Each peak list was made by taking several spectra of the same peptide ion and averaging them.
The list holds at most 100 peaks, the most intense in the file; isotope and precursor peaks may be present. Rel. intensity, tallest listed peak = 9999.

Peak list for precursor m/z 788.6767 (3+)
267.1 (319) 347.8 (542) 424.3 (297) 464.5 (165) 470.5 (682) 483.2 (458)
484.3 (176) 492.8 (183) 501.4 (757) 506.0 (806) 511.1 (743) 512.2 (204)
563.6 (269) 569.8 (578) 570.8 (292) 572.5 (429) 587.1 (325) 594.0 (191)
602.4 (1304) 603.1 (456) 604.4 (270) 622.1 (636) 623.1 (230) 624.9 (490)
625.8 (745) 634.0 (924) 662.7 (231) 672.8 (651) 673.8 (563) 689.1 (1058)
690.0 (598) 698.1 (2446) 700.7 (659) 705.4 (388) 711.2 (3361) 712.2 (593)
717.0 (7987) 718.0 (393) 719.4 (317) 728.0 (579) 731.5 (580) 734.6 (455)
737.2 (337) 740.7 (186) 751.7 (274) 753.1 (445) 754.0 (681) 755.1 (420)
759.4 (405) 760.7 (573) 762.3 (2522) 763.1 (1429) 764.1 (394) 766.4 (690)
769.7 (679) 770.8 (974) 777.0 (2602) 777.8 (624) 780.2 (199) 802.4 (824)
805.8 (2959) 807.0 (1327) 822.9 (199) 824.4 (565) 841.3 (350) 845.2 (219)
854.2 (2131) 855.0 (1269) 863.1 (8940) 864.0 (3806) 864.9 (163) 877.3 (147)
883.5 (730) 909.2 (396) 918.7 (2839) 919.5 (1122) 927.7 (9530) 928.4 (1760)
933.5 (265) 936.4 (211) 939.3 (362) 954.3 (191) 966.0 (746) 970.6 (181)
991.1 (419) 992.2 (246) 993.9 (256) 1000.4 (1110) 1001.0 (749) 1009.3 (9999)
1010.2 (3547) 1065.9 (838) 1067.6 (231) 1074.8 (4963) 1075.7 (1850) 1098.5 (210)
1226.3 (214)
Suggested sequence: SEMYENSEQQQAHAETPTQR
Estimated confidence: 99%
Other possibilities: none found
Modified residues: none; Elemental formula: C95H146N30O39S; Explained intensity: 55%; Order taken from the database: S1-E2, A12-H13, P17-R20
Peak identities: 1009.3 y17^2+, 927.7 y16^2+, 863.1 y15^2+, 717.0 y18^3+, 1074.8 y18^2+, 805.8 y14^2+, 918.7 y16-H2O^2+, 762.3 y13^2+, 698.1 y12^2+, 602.4 y5, 1000.4 y17-NH3^2+ or y17-H2O^2+, 689.1 y12-H2O^2+, 634.0 y11^2+, 802.4 y7, 506.0 y9^2+, 501.4 y4, 511.1 b4, 731.5 y6, 841.3 b7, 737.2 b6-NH3, 1098.5 b9, 512.2 b4 isotope

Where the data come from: Sampled organism(s): Rattus norvegicus. The technique used to fragment the peptides was CID. MS2 resolution: low (0.5 m/z tolerance).